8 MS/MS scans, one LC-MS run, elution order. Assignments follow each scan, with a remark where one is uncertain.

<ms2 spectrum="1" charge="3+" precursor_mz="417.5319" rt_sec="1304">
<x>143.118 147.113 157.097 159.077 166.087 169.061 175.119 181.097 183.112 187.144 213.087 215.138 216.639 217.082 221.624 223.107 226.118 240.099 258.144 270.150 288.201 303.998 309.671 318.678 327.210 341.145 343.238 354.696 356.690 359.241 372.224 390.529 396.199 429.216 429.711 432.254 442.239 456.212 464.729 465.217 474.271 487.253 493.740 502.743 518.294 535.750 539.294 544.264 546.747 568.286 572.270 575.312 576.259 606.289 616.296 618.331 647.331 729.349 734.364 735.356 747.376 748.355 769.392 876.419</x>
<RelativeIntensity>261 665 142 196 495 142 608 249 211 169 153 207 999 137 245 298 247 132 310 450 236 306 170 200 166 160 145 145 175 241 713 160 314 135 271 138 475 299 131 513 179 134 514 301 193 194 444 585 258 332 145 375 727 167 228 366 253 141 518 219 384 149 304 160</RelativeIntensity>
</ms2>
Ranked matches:
  VM(ox)EQEWREK - 0.85
  other - 0.15
Matched peaks: 147.113 y1, 432.254 y3, 618.331 y4, 309.671 y4²⁺, 747.376 y5, 502.743 y7²⁺, 576.259 y8²⁺, 258.144 y2-H2O, 429.216 y6-H2O²⁺, 429.711 y6-NH3²⁺, 493.740 y7-H2O²⁺, 544.264 y8-CH4SO²⁺, 183.112 b2-CH4SO, 396.199 parent-CH4SO³⁺
Apparently also in the isolation window: GLRDPPEDPQK (3+, m/z 417.88): 327.210 b3, 372.224 y3, 442.239 b4, 487.253 y4, 539.294 b5, 616.296 y5

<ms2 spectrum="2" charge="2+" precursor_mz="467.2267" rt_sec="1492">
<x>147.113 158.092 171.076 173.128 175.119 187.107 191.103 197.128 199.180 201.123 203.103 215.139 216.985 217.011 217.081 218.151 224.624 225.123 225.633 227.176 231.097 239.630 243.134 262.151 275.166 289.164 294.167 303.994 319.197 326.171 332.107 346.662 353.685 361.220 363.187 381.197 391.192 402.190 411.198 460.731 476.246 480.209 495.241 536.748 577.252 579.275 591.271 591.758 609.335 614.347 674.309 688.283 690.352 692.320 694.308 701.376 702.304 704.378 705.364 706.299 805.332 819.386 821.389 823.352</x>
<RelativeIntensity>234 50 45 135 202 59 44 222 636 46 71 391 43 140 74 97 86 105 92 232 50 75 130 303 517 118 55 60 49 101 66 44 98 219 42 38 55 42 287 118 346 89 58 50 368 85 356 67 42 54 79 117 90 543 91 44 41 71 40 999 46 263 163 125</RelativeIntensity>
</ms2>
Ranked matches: no reliable match

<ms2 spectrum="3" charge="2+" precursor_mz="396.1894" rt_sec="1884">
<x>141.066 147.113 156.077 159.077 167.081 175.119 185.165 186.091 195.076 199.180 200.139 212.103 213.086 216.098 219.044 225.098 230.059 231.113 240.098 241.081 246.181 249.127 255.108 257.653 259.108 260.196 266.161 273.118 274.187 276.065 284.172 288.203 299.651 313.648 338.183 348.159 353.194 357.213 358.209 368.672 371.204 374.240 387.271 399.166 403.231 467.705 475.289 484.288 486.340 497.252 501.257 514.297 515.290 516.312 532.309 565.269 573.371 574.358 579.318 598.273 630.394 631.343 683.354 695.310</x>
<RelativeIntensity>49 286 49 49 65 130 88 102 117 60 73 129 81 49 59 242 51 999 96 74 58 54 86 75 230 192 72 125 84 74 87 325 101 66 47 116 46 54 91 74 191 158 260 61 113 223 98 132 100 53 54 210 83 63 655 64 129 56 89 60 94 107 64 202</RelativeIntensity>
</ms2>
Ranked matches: no reliable match

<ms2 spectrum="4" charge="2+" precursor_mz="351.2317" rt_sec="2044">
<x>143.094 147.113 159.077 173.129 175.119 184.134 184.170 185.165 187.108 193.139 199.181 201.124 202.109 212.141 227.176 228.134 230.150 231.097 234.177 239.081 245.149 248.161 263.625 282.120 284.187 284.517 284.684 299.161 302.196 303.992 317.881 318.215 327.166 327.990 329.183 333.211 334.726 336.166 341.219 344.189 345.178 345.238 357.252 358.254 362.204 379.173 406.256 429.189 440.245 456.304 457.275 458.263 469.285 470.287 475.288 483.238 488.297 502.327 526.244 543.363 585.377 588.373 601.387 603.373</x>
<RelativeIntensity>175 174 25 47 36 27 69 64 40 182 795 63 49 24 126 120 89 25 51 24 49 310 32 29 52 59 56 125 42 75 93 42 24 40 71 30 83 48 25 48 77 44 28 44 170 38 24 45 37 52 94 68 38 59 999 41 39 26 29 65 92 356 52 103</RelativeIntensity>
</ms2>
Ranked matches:
  LLGSALK - 0.25
  LLLGSAK - 0.15
  other - 0.60
Matched peaks for the leading candidate: 147.113 y1, 475.288 y5, 588.373 y6, 227.176 b2, 201.124 y4-NH3²⁺, 457.275 y5-H2O, 458.263 y5-NH3, 199.181 a2, 159.077 internal-SA, 329.183 internal-LGSA

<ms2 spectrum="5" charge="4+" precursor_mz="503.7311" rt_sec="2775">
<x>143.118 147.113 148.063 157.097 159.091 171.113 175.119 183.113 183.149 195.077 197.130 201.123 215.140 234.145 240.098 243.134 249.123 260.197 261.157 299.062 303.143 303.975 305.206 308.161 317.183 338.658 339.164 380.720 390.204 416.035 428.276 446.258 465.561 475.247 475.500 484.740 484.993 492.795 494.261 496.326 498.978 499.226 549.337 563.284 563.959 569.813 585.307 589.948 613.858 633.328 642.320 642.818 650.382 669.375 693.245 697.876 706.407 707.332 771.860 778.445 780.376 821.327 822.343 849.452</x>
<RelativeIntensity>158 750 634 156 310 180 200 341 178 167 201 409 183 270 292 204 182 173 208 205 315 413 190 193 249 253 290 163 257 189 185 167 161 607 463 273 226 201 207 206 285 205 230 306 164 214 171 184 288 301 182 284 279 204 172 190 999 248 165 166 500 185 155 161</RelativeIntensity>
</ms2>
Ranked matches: none found

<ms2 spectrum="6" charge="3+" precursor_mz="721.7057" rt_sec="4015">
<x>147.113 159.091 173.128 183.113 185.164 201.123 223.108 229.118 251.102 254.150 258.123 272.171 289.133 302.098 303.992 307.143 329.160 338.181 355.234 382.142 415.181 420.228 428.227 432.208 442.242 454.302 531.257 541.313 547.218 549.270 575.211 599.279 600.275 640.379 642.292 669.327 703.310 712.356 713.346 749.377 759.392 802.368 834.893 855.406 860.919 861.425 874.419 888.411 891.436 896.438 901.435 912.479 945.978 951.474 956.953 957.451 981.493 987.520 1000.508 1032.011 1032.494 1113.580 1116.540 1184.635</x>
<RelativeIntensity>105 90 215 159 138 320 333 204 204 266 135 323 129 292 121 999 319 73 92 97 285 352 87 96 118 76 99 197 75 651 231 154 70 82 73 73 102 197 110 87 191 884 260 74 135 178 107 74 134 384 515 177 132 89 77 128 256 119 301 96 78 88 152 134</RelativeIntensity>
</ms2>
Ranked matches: unidentified

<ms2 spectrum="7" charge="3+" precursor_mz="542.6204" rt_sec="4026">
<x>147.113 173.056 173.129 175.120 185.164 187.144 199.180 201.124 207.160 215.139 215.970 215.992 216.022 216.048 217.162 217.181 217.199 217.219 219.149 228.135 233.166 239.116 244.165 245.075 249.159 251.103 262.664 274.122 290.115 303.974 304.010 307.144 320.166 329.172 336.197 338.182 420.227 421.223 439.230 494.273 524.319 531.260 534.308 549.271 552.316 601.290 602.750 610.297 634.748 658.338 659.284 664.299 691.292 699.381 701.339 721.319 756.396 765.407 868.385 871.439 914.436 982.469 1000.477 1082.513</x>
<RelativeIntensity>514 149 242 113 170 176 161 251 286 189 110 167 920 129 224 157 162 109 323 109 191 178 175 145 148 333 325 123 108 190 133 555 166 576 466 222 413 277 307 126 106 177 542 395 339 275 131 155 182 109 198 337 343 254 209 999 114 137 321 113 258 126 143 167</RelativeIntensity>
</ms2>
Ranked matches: not identified

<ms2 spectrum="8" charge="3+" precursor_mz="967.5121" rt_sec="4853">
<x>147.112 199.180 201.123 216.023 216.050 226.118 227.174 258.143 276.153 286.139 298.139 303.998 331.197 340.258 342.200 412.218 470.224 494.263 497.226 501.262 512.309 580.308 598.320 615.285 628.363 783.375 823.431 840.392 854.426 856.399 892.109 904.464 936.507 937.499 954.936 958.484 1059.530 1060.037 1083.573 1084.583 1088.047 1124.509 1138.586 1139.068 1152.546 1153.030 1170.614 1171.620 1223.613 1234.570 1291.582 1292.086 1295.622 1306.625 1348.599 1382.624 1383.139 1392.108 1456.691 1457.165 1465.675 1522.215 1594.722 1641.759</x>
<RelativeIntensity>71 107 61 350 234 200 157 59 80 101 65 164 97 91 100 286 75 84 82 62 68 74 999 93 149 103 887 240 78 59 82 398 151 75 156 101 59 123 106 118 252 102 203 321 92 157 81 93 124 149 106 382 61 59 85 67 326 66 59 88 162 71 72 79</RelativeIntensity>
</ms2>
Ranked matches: none found

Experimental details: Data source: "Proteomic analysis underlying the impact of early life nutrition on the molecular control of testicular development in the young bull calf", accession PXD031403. The specimen is from Bos taurus. The sample: material: testes parenchyma. Protein cleavage by trypsin. Instrument used: Q Exactive. Fragmentation used: HCD.